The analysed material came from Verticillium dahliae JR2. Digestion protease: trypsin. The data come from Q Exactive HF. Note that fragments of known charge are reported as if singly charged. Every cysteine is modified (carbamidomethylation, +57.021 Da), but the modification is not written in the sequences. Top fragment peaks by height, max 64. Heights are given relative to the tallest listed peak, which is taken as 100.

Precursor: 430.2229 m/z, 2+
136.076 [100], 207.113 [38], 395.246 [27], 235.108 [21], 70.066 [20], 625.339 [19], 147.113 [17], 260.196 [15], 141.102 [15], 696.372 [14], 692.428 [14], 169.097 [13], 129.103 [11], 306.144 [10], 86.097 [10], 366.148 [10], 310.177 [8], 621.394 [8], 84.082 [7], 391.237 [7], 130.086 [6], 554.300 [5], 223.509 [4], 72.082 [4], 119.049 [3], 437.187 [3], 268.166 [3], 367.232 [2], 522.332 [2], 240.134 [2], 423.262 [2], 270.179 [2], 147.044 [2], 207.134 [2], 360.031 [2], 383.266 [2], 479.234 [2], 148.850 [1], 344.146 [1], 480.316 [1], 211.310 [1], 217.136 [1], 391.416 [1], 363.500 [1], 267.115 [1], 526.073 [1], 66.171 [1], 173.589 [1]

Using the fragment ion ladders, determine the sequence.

With m/z 430.2229 and charge 2+, the precursor has a neutral mass of 858.431 Da.

y series, C-terminal residue first, counted from water plus a proton (19.018):
y1 147.113: +128.095 = K
y2 260.196: +113.083 = L/I
y3 391.237: +131.041 = M
y4 554.300: +163.063 = Y
y5 625.339: +71.039 = A
y6 696.372: +71.033 = A
Interval from the last y ion to the full peptide (MH+): 163.07 = Y

b series, N-terminal end first, starting from the mass of a proton (1.007):
b2 235.108: +234.101 = a gap (could be A + Y, or F + S, or H + P, in either order)
b3 306.144: +71.036 = A

Match = YAAYMLK, mass (calc.) = 858.431 Da. These steps cannot tell L from I.

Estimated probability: 99%
Identified fragments: 147.113 y1 +K, 260.196 y2 +L, 391.237 y3 +M, 554.300 y4 +Y, 625.339 y5 +A, 696.372 y6 +A, 235.108 b2 +YA, 306.144 b3 +A, 129.103 y1-H2O, 130.086 y1-NH3, 207.113 a2, 366.148 int AYM, 437.187 int AAYM, 479.234 int AYML, 84.082 immonium K-NH3, 86.097 immonium L/I, 136.076 immonium Y